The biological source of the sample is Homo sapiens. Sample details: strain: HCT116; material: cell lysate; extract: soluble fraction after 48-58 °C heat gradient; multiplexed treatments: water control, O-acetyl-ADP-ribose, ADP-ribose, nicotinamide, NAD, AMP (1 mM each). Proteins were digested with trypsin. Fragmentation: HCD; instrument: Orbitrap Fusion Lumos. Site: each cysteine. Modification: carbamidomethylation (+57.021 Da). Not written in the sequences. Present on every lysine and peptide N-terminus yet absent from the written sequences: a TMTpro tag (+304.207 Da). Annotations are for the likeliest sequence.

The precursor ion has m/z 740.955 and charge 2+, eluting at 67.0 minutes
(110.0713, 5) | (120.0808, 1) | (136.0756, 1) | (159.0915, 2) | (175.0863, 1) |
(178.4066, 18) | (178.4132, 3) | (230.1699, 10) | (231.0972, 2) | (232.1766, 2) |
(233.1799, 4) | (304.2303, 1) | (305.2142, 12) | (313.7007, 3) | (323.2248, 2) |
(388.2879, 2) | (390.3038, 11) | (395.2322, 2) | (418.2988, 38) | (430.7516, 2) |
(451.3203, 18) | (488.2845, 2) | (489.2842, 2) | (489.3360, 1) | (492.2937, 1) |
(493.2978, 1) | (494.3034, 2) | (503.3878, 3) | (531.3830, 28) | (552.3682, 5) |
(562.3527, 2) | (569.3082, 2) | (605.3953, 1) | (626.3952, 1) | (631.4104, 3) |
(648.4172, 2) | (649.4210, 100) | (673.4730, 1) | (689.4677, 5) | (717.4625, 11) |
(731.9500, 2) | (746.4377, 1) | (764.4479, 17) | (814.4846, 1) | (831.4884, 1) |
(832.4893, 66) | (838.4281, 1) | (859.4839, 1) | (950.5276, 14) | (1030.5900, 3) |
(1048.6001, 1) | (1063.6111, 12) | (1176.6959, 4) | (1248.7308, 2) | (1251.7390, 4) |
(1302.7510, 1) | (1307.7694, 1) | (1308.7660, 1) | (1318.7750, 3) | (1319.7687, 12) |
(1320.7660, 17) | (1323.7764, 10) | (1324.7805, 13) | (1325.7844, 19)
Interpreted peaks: {"451.3203": "y1 +K", "552.3682": "y2 +T", "649.4210": "y3 +P", "764.4479": "y4 +D", "950.5276": "y5 +W", "1063.6111": "y6 +L", "418.2988": "b1 +L", "531.3830": "b2 +L", "717.4625": "b3 +W", "832.4893": "b4 +D", "1030.5900": "b6 +PT", "631.4104": "y3-H2O", "746.4377": "y4-H2O", "814.4846": "b4-H2O", "390.3038": "a1", "503.3878": "a2", "689.4677": "a3", "731.9500": "p-H2O²⁺", "159.0915": "imm(W)", "305.2142": "whole tag"}
Candidate: LLWDPTK
Conf.: 0.99
Calculated mass: 1479.8946 Da
Matched intensity: 67%
Cleavages seen: 6 of 6
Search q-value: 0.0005
Source protein: Flavin reductase (NADPH) (BLVRB, P30043)
Position in protein: 114-120
Organism: Homo sapiens
Measured neutral mass: 1479.895 Da
Cleavage: one end was not made by the enzyme
Order not shown by the fragments: none